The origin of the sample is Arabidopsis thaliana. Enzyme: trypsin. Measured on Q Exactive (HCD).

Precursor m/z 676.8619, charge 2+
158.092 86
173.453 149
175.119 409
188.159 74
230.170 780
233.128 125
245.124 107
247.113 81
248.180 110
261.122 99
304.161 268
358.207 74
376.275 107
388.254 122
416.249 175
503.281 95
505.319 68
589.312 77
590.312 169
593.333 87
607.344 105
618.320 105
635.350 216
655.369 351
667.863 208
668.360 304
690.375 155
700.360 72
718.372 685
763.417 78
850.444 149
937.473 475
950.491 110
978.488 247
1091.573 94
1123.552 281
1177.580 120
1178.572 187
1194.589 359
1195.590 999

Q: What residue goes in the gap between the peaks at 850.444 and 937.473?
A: Subtraction gives 87.029, which matches the residue mass of serine (S) (87.032).

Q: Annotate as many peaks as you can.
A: y1-17 158.092; y1 175.119; cleaved tag 230.170; internal-PY-28 233.128; y2-17 245.124; internal-PY 261.122; y3-17 358.207; a1 388.254; b1 416.249; b2 503.281; b3 590.312; y5-17 618.320; y5 635.350; a4 690.375; b4-18 700.360; b4 718.372; y7 850.444; y8 937.473; a6 950.491; b6 978.488; b7 1091.573

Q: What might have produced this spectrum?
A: [+229.1629]-WSSQPYLSR
Conf.: confident

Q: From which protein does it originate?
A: (thale cress) hypothetical protein (AN1_LOCUS8576, A0A5S9X0A3), residues 85 to 93 (not unique: other genes encoding it, 3).

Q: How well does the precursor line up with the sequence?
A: By calculation the m/z is 676.8616, which means an error of +0.4 ppm.

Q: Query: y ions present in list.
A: y1, y5, y7 and y8.